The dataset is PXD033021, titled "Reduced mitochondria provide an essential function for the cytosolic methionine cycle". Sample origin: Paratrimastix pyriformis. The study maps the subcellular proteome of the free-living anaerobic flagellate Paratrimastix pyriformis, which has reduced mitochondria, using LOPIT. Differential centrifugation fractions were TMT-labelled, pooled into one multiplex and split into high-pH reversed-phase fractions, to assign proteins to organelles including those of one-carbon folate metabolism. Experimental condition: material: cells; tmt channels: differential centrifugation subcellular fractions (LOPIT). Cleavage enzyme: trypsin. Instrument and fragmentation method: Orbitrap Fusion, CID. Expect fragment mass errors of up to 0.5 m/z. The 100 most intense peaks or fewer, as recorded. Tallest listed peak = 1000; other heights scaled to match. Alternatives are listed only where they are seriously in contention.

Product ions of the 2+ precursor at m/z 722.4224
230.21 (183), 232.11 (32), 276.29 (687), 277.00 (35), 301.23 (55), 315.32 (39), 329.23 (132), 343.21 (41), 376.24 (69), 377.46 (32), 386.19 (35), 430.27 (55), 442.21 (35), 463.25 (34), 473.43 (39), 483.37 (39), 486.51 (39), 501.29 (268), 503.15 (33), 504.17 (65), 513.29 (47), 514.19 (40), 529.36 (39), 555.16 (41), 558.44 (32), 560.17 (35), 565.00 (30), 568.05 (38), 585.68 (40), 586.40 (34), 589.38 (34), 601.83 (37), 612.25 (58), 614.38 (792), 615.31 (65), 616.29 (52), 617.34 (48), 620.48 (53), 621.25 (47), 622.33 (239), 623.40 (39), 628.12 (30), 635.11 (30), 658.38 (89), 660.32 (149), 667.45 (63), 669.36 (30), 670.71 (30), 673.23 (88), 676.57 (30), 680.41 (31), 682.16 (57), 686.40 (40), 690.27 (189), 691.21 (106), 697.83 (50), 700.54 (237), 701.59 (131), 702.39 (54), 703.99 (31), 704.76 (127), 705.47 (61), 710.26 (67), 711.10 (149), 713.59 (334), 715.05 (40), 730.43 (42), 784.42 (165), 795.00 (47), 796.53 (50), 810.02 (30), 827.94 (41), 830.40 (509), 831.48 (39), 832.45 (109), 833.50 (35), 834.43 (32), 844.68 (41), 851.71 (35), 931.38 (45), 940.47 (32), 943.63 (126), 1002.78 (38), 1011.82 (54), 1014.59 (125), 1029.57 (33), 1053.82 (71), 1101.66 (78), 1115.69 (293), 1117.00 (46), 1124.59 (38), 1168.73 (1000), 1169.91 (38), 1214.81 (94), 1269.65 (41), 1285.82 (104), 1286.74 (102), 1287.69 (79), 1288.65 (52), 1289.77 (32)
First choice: (+229.16)-VTALPGTAIDTR 0.50; or (+229.16)-VTALPGTALDTR 0.50
These differ only by I and L, which have the same mass.
Labelled peaks, taking the likeliest candidate: 276.29 -> y2, 301.23 -> a1, 329.23 -> b1, 430.27 -> b2, 473.43 -> a3, 483.37 -> b3-H2O, 501.29 -> b3, 586.40 -> a4, 614.38 -> b4, 615.31 -> b4 iso1, 658.38 -> y6-H2O, 713.59 -> p-H2O++, 830.40 -> y8, 831.48 -> y8 iso1, 943.63 -> y9, 1014.59 -> y10, 1115.69 -> y11, 1168.73 -> b10, 1169.91 -> b10 iso1, 1269.65 -> b11